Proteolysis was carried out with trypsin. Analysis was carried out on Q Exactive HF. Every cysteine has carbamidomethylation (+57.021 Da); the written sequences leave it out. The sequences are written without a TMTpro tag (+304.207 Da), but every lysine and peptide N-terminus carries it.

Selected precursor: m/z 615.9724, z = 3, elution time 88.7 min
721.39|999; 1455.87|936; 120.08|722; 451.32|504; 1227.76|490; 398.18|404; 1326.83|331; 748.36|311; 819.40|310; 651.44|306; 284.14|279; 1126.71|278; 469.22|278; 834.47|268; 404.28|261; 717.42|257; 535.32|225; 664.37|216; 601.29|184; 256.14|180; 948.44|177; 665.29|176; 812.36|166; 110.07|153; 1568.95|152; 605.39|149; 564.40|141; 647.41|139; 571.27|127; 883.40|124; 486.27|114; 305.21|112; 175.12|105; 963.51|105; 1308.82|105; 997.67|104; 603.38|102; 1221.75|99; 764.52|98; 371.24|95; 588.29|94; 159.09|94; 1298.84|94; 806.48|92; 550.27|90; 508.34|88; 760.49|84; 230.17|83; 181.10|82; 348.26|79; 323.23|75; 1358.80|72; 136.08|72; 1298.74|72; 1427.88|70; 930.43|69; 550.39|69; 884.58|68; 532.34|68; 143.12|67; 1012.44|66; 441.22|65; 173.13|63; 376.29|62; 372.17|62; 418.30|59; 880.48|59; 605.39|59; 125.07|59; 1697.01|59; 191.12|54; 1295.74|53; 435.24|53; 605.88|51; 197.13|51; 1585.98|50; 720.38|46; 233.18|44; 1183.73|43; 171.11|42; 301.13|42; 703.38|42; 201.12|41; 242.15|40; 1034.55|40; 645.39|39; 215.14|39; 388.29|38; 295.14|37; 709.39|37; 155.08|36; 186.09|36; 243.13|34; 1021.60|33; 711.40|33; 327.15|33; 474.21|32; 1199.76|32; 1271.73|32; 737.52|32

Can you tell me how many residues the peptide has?
Peptide length = 13 residues.

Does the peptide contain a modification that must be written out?
Yes: oxidation on M12.

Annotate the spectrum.
b(4) 721.39
imm F 120.08
y(6)-CH4SO 748.36
y(7)-CH4SO 819.40
b(5) 834.47
b(1) 404.28
b(2) 535.32
b(3) 664.37
y(5)-CH4SO 601.29
y(8)-CH4SO 948.44
y(5) 665.29
y(6) 812.36
y(7) 883.40
y(4)-CH4SO 486.27
cleaved tag 305.21
y(1) 175.12
b(6) 963.51
y(3)-CH4SO 371.24
a(5) 806.48
y(4) 550.27
y(8) 1012.44
a(1) 376.29
y(3) 435.24
b(4)-H2O 703.38
b(7) 1034.55

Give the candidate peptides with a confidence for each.
VMEGLEAFDDLM[Oxidation]R
Match confidence: almost certain
Could also be: -

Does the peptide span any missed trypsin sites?
Zero.

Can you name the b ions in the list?
b1, b2, b3, b4, b5, b6 and b7.

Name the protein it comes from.
Prostaglandin E synthase 2 (Ptges2, D4AE56), residues 342 to 354 (other genes whose proteins hold it: 1).